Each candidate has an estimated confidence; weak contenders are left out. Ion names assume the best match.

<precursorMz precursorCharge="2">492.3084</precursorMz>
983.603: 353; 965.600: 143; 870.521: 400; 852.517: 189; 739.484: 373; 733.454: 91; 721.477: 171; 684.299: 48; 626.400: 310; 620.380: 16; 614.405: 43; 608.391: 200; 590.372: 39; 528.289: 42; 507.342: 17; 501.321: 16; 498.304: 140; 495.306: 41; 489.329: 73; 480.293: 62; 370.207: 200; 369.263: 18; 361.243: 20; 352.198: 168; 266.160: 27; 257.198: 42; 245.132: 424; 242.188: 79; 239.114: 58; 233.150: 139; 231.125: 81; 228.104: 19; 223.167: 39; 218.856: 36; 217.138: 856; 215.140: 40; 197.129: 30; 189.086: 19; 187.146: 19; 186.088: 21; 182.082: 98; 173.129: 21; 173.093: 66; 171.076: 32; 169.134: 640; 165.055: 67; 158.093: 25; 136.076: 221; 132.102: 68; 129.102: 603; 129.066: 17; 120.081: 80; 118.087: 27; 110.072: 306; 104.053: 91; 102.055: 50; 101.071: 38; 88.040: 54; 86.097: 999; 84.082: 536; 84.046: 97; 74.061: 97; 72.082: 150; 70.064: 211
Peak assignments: y1 +L 132.10, y2 +T 233.15, y3 +H 370.21, y4 +K 498.30, y5 +K 626.40, y6 +I 739.48, y7 +M 870.52, b2 +LM 245.13, b5 +IKK 614.41, b7 +HT 852.52, y2-H2O 215.14, y3-H2O 352.20, y4-H2O 480.29, y5-H2O 608.39, y6-H2O 721.48, y6-H2O 2+ 361.24, b6-H2O 733.45, a2 217.14, precursor 983.60, HT internal 239.11, IK internal 242.19, KK internal 257.20, KH internal 266.16, KKHT internal 495.31, MIKK internal 501.32, IKKH internal 507.34, imm T 74.06, imm K-NH3 84.08, imm L/I 86.10, imm M 104.05, imm H 110.07
Likeliest peptide: LMIKKHTL
Reliability: confident, 99%
Error: +2.5 ppm | Share of listed intensity explained: 68% | Cleavages seen: 7 of 7 | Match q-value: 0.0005 | Protein's organism: Homo sapiens | Neutral mass: 982.602 Da | Stretches of unproven order: none

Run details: Material from Homo sapiens was analysed. Experimental condition: extract: MHC class I immunoprecipitated peptides. Enzyme: none (no digestion step). Mass spectrometer used: orbitrap.